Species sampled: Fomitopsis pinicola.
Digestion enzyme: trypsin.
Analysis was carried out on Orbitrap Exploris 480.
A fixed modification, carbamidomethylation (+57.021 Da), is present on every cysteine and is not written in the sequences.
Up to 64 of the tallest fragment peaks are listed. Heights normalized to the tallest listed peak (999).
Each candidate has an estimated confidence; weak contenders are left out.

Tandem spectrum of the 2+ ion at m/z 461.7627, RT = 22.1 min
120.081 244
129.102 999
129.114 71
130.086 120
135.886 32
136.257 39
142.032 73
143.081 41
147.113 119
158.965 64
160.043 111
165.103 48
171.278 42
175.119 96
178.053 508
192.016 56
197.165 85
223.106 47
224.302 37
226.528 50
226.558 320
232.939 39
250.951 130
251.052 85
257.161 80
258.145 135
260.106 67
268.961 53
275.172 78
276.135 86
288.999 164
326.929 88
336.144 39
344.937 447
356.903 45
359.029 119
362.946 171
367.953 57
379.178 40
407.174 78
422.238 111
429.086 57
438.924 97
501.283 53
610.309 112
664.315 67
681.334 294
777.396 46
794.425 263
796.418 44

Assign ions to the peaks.
immonium F	120.081
y1-H2O+	129.102
y1-NH3+	130.086
y1+	147.113
y2-H2O+	257.161
y2-NH3+	258.145
int. AGM	260.106
y2+	275.172
int. MFQ	407.174
y3+	422.238
b5+	501.283
y5+	610.309
y6-NH3+	664.315
y6+	681.334
y7-NH3+	777.396
y7+	794.425

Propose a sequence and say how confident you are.
1) KLAGMFQK [secure]

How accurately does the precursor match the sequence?
Error +0.3 ppm vs. calculated m/z 461.7626.